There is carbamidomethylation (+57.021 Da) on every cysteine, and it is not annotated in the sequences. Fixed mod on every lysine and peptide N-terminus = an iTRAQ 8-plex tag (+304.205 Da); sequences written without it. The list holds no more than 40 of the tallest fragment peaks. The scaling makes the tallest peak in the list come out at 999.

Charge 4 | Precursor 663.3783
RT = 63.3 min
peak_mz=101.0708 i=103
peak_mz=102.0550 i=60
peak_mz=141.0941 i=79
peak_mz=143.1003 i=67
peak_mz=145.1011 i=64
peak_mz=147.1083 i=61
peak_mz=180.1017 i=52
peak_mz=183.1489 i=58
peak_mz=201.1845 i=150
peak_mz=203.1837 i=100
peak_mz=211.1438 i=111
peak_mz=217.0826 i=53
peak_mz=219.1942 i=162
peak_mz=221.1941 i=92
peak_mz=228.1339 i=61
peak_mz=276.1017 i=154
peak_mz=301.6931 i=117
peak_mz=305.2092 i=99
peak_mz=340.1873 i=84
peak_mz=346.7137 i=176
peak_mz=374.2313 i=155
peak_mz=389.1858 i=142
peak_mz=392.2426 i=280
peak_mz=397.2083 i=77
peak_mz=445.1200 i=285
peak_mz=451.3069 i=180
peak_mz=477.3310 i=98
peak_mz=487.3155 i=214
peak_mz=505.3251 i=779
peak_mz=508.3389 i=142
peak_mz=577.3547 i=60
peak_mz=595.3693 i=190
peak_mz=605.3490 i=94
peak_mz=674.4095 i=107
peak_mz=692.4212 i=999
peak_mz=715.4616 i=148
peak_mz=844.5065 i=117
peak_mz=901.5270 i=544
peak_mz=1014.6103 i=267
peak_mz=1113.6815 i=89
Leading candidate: SIPLEGLVQSELM(+15.99)QLPSGK 99%
Modifications: oxidation on M13; Chemical formula: C103[13C]14H200N28[15N]2O36S; Cleavages seen: 10 of 18; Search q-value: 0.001; Residues whose order the peaks leave open: P3-L4, Q9-L15, G18-K19
Explained peaks: 508.3389 is y2, 595.3693 is y3, 692.4212 is y4, 346.7137 is y4^2, 392.2426 is b1, 505.3251 is b2, 715.4616 is b4, 844.5065 is b5, 901.5270 is b6, 1014.6103 is b7, 1113.6815 is b8, 577.3547 is y3-H2O, 674.4095 is y4-H2O, 487.3155 is b2-H2O, 477.3310 is a2, 183.1489 is int(IP-CO), 211.1438 is int(IP), 217.0826 is int(SE), 228.1339 is int(VQ), 276.1017 is int(M(+15.99)Q), 340.1873 is int(PLE), 389.1858 is int(LM(+15.99)Q), 397.2083 is int(PLEG), 101.0708 is immonium Q, 102.0550 is immonium E, 305.2092 is cleaved tag

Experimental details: The sample material stems from Rattus rattus. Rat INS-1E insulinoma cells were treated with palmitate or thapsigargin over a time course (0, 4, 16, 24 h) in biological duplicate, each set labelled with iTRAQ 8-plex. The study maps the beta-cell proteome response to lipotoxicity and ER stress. Conditions of this sample: material: INS-1E insulinoma cells; strain: INS-1E. The sample was digested using trypsin. Fragment spectra were generated by HCD and measured on LTQ Orbitrap Velos.